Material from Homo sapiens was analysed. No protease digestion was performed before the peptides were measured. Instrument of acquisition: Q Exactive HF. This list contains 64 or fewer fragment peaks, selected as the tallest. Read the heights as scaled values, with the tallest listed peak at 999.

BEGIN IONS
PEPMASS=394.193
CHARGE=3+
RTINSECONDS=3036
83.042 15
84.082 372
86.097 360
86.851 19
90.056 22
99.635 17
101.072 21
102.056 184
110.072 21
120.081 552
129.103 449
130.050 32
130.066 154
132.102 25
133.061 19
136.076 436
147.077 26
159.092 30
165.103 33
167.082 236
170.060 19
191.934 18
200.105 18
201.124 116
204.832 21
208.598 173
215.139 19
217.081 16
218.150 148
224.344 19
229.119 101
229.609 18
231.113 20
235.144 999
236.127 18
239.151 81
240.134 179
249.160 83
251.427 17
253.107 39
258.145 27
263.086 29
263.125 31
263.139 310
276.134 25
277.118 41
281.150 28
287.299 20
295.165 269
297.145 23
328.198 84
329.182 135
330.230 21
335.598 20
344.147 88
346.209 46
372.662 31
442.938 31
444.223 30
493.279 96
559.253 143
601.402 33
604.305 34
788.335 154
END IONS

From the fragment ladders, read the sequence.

Since the precursor at m/z 394.193 has charge 3+, its neutral mass is 1179.557 Da.

The y ions, taken from the C-terminus, build up from water plus a proton (19.018):
y1 90.056: +71.038 = A
y2 218.150: +128.094 = K
y3 346.209: +128.059 = Q
y4 493.279: +147.070 = F
Between the last y ion and the whole peptide (MH+): 687.29 = unidentified residues

b ions read from the N-terminal end; the starting point is a proton (1.007):
b2 258.145: +257.138 = possibly E + K, or R + T
b3 444.223: +186.078 = W
b4 559.253: +115.030 = D

The complement of y 493.279 lies 129.04 from b 559.253: E

Sequence with mass gaps: {257.138}WDEFQKA.

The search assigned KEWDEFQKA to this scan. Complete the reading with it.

KE weighs 257.138, for the gap of 257.138.
Its calculated mass is 1179.556 Da, and the precursor gives 1179.557.

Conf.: 0.99
Fragment assignments:
  90.056 y1 +A
  218.150 y2 +K
  346.209 y3 +Q
  493.279 y4 +F
  258.145 b2 +KE
  444.223 b3 +W
  559.253 b4 +D
  201.124 y2-NH3
  328.198 y3-H2O
  329.182 y3-NH3
  604.305 y5-H2O
  240.134 b2-H2O
  84.082 immonium K-NH3
  101.072 immonium Q
  102.056 immonium E
  120.081 immonium F
  159.092 immonium W